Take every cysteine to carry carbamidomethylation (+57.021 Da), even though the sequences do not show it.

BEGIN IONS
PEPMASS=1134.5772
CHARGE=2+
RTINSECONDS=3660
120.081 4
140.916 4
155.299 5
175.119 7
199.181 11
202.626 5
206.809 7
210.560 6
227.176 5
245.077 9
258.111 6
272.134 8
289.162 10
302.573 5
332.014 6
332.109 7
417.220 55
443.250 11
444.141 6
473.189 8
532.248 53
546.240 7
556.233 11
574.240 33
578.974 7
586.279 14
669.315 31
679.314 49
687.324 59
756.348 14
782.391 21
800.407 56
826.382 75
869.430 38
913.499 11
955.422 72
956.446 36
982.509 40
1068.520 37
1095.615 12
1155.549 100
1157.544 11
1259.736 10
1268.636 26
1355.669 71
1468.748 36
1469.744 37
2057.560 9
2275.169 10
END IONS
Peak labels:
175.119: y1+
289.162: y2+
417.220: y3+
532.248: y4+
679.314: y5+
826.382: y6+
955.422: y7+
1068.520: y8+
1155.549: y9+
1268.636: y10+
1355.669: y11+
1468.748: y12+
227.176: b2+
443.250: b4+
687.324: b6+
800.407: b7+
913.499: b8+
272.134: y2-NH3+
669.315: b6-H2O+
782.391: b7-H2O+
982.509: b9-H2O+
1095.615: b10-H2O+
199.181: a2+
245.077: internal DE
332.109: internal TDD
473.189: internal DDEI
120.081: Imm-F
1469.744: y12+ isotope
Candidates, best first:
#1 IITDDEIISLSIEFFDQNR (confident)
Formula: C101H158N24O35; Explained intensity: 79%; Cleavages seen: 15 of 18; Source protein: Polycomb complex protein BMI-1 (BMI1, P35226); Protein's organism: Homo sapiens; Order not shown by the fragments: T3-D4, D5-E6

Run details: The material is from Homo sapiens. Peptides were produced with trypsin as the protease. MS2 fragmentation method: HCD.